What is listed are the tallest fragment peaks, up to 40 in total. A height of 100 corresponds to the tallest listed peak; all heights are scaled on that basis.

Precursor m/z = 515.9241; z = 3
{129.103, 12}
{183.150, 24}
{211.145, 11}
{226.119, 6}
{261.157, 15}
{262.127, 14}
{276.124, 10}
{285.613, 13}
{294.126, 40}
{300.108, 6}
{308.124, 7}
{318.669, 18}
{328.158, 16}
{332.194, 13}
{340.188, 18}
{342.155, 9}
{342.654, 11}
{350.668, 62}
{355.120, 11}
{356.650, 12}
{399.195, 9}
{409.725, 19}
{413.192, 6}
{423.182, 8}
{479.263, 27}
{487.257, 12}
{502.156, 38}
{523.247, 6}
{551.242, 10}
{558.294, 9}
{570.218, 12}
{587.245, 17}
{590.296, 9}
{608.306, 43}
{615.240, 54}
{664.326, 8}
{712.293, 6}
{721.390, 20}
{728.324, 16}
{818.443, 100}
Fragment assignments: 261.157 [y2]; 332.194 [y3]; 479.263 [y4]; 608.306 [y5]; 721.390 [y6]; 818.443 [y7]; 409.725 [y7^2]; 355.120 [b3]; 502.156 [b4]; 615.240 [b5]; 308.124 [b5^2]; 728.324 [b6]; 413.192 [b7^2]; 129.103 [y1-18]; 590.296 [y5-18]; 551.242 [b5-64]; 664.326 [b6-64]; 587.245 [a5]; 183.150 [internal LP-28]; 211.145 [internal LP]; 340.188 [internal PIE]; 487.257 [internal PIEF]; 558.294 [internal PIEFA]
Proposed peptide: GC[Carbamidomethyl]HM[Oxidation]ILPIEFANK
Match confidence: near certain, 99%
Modified residues: carbamidomethylation on C2 and oxidation on M4
Theoretical neutral mass: 1544.7480 Da
Share of listed intensity explained: 66%
Bond coverage: 9 of 12
Precursor neutral mass: 1544.750 Da
Residues whose order the peaks leave open: G1-H3, N12-K13

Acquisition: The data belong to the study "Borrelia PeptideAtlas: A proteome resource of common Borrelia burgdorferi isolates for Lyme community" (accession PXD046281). Sample species: Borreliella burgdorferi. Sample details: run type: fraction series; strain: B31-5A4; extract: total proteome, high pH reversed-phase fractionation; fraction: fraction 10.